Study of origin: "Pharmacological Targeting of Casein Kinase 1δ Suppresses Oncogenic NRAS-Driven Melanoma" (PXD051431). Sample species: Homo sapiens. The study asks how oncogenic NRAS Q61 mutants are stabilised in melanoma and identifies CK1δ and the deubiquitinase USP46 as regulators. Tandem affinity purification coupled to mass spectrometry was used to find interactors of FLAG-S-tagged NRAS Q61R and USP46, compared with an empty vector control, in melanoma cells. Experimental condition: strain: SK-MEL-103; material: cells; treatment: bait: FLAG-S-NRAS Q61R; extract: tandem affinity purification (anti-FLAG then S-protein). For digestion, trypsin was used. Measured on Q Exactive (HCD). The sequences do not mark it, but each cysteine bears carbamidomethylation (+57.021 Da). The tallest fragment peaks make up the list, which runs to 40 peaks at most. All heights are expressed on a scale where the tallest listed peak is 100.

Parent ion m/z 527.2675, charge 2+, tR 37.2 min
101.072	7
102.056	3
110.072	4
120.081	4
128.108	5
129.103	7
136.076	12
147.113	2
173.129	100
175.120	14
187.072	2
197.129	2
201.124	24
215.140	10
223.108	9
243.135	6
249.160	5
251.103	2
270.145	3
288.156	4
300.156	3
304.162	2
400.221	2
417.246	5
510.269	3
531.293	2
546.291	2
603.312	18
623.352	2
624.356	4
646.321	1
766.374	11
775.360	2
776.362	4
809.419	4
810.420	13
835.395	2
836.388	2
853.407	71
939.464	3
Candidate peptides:
  TVSYGELER (confidence 99%)
PTMs: none; Formula: C45H72N12O17; Share of listed intensity explained: 81%; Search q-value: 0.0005; Protein: Isoform 2 of Myosin-14 (MYH14, Q7Z406-2); Residues: 236-244
Annotation:
m/z 173.13: a2
m/z 853.41: y7
m/z 201.12: b2
m/z 603.31: y5
m/z 175.12: y1
m/z 136.08: immonium Y
m/z 766.37: y6
m/z 215.14: int(EL-CO)
m/z 223.11: int(SY-CO)
m/z 243.14: int(EL)
m/z 417.25: y3
m/z 288.16: b3
m/z 102.06: immonium E
m/z 270.15: b3-H2O
m/z 300.16: int(GEL)
m/z 251.10: int(SY)
m/z 835.40: y7-H2O
m/z 836.39: y7-NH3
m/z 304.16: y2
m/z 546.29: y4
m/z 400.22: y3-NH3
m/z 187.07: int(GE)